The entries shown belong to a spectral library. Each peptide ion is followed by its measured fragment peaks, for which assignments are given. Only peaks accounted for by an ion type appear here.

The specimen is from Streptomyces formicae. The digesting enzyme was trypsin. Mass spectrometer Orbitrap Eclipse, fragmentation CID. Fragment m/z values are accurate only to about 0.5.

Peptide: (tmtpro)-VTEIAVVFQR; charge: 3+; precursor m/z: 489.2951
175.1 3 y1
275.1 2 y4^2
303.1 9 y2
324.8 13 y5^2
360.2 10 y6^2
374.3 28 b4^2
376.3 12 a1
404.3 1 b1
409.8 85 b5^2
416.8 5 y7^2
433.2 3 y3-17
450.2 66 y3
451.2 13 y3 M+1
459.3 100 b6^2
508.9 57 b7^2
549.3 58 y4
550.3 12 y4 M+1
582.3 15 b8^2
634.4 20 b3
635.4 4 b3 M+1
648.4 35 y5
649.4 9 y5 M+1
719.4 15 y6
720.4 4 y6 M+1
747.5 14 b4
748.5 3 b4 M+1
818.5 25 b5
819.5 6 b5 M+1
917.6 6 b6
918.5 2 b6 M+1
Probability correct: 99%

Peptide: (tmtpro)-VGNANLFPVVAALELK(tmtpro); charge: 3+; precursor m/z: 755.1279
451.5 79 y1
452.4 17 y1 M+1
546.5 3 y2-18
564.5 41 y2
565.5 14 y2 M+1
622.4 2 y9^2
658.6 20 b10^2
675.5 5 y3-18
693.7 46 y3
729.3 22 b12^2
785.9 23 b13^2
788.5 3 y4-18
806.6 10 y4
807.6 5 y4 M+1
850.9 100 b14^2
873.5 6 b6
874.5 3 b6 M+1
877.6 5 y5
878.6 3 y5 M+1
907.4 78 b15^2
948.6 2 y6
1020.6 21 b7
1021.5 17 b7 M+1
1216.7 2 b9
1217.6 2 b9 M+1
1315.7 3 b10
Probability correct: 99%

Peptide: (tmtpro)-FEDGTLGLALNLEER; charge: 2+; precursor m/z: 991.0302
304.2 2 y2
424.3 3 a1
452.3 7 b1
553.3 2 a2
581.4 9 b2
660.4 3 y5
696.4 60 b3
697.3 5 b3 M+1
753.4 2 b4
773.4 3 y6
844.5 6 y7
854.5 3 b5
967.5 5 b6
982.1 3 precursor-18^2
1014.6 7 y9
1024.6 3 b7
1127.7 4 y10
1137.7 7 b8
1208.7 7 b9
1228.7 3 y11
1267.7 3 y12-18
1268.7 3 y12-17
1285.8 100 y12
1286.7 17 y12 M+1
1321.8 4 b10
1382.7 6 y13-18
1400.8 20 y13
1401.8 3 y13 M+1
1435.9 3 b11
1511.8 2 y14-18
1529.8 12 y14
1548.8 3 b12
1677.9 6 b13
1807.0 5 b14
1808.0 2 b14 M+1
Probability correct: 99%

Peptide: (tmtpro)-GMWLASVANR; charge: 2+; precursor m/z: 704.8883
272.1 13 y2-17
343.1 10 y3-17
360.2 9 y3
362.2 29 b1
442.3 10 y4-17
459.2 24 y4
465.2 17 a2
493.2 54 b2
494.3 9 b2 M+1
546.3 30 y5
617.3 69 y6
679.3 73 b3
695.8 100 precursor-18^2
730.4 53 y7
792.4 79 b4
863.5 63 b5
916.5 84 y8
932.5 35 b6-18
950.6 30 b6
1031.5 34 b7-18
1047.5 37 y9
1049.5 35 b7
1120.6 56 b8
1234.6 40 b9
1235.7 22 b9 M+1
Probability correct: 99%

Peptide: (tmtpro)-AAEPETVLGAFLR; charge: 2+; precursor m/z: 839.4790
376.2 18 b1
447.3 12 b2
548.3 6 a3
576.2 53 b3
676.4 5 y6
802.3 11 b5
830.4 25 precursor-18^2
876.6 10 y8
903.5 6 b6
1002.5 7 b7
1102.6 100 y10
1103.6 11 y10 M+1
1115.7 6 b8
1231.7 20 y11
1243.7 8 b10
1302.7 40 y12
1373.7 7 b11-17
1503.8 6 b12
Probability correct: 99%